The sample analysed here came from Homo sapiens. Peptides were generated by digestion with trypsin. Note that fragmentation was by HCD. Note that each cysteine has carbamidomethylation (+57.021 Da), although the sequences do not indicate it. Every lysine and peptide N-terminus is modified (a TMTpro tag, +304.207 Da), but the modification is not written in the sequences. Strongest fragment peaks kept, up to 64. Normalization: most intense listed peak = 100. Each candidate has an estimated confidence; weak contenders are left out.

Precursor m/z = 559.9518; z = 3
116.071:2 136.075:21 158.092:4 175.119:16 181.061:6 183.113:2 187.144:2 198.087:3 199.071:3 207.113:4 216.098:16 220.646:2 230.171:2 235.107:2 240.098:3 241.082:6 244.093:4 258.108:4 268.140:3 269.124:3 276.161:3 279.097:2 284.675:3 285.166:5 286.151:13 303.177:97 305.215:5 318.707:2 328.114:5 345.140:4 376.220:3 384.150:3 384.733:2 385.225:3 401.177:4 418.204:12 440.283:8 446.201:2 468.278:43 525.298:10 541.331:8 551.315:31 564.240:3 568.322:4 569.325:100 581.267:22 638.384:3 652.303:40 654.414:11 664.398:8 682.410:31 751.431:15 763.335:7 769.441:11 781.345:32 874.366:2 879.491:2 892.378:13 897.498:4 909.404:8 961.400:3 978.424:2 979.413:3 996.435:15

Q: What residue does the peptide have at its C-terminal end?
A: R, arginine.

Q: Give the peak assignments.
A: 175.119 y1 | 303.177 y2 | 418.204 y3 | 581.267 y4 | 652.303 y5 | 781.345 y6 | 909.404 y7 | 996.435 y8 | 468.278 b1 | 569.325 b2 | 682.410 b3 | 769.441 b4 | 897.498 b5 | 158.092 y1-17 | 285.166 y2-18 | 286.151 y2-17 | 401.177 y3-17 | 564.240 y4-17 | 763.335 y6-18 | 892.378 y7-17 | 446.201 y7-18^2+ | 978.424 y8-18 | 979.413 y8-17 | 551.315 b2-18 | 664.398 b3-18 | 751.431 b4-18 | 879.491 b5-18 | 440.283 a1 | 541.331 a2 | 654.414 a3 | 198.087 internal-SQ-18 | 207.113 internal-AY-28 | 216.098 internal-SQ | 235.107 internal-AY | 240.098 internal-QE-18 | 244.093 internal-DQ | 258.108 internal-QE | 279.097 internal-YD | 345.140 internal-SQE | 136.075 immonium Y | 305.215 tag ion

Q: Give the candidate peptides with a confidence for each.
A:
* YTISQEAYDQR (prob. 99%)

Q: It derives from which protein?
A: Tubulin-folding cofactor B (TBCB, Q99426), residues 107 to 117.